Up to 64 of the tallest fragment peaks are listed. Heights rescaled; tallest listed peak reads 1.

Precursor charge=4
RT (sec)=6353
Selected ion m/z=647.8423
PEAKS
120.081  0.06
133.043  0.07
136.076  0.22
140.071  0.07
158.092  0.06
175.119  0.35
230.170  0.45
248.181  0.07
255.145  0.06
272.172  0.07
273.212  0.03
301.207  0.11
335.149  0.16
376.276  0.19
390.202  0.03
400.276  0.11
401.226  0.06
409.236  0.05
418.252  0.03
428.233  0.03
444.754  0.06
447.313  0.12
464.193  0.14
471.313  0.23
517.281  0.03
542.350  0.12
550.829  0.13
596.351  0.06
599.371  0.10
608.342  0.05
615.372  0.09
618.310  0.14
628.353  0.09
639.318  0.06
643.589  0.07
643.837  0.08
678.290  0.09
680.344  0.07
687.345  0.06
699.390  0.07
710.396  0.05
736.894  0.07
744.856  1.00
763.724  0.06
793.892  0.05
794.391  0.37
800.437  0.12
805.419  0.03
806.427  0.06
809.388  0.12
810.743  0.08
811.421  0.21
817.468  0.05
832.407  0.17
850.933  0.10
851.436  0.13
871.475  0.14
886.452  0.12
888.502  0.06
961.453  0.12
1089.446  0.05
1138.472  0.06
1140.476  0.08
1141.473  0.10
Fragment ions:
y1 +R 175.119
y3 +SR 418.252
y7 817.468
y7^2+ 409.236
y8 +A 888.502
y8^2+ 444.754
y10^2+ +VI 550.829
y11^2+ +D 608.342
y13^2+ +QE 736.894
b1 +[TMT6plex]-A 301.207
b2 +V 400.276
b3 +A 471.313
b4 +A 542.350
b5 +G 599.371
b11^2+ 687.345
b12^2+ +D 744.856
b13^2+ +V 794.391
b14^2+ +I 850.933
b15^2+ +A 886.452
b21^3+ 805.419
y1-NH3 158.092
y3-NH3 401.226
y5-NH3 628.353
y6-NH3 699.390
y8-NH3 871.475
y14-NH3^2+ 806.427
a1 273.212
parent-NH3^4+ 643.589
imm C(cam) 133.043
cleaved tag 230.170
parent-NH3^4+ iso1 643.837
b14^2+ iso1 851.436
Suggested sequence: [TMT6plex]-AVAAGNSC[Carbamidomethyl]RQEDVIATANLSRR
Probability: 0.99
Chemical formula: C102[13C]4H183N36[15N]O36S; Mass error: -2.0 ppm; Cleavages seen: 13 of 21; From protein: Talin-1 (TLN1, Q9Y490); Protein positions: 2189-2210; Organism: Homo sapiens; Observed mass: 2587.340 Da; Order taken from the database: N6-R9, Q10-E11, T16-L19, S20-R21
Looks chimeric with: [TMT6plex]-C[Carbamidomethyl]IDVDEC[Carbamidomethyl]R, charge 2, m/z 648.30; its peaks: y2 335.149, y3 464.193, b3 618.310, y5 678.290, b5 832.407, b6 961.453

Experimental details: Origin (species): Homo sapiens. Sample conditions: material: lung tissue; clinical group: never-smoker lung adenocarcinoma without EGFR or ALK alteration; extract: tryptic peptides, high-pH reversed-phase fraction, global proteome; fraction: 12. Proteins were cut into peptides with trypsin. Acquisition details: instrument Q Exactive, fragmentation HCD.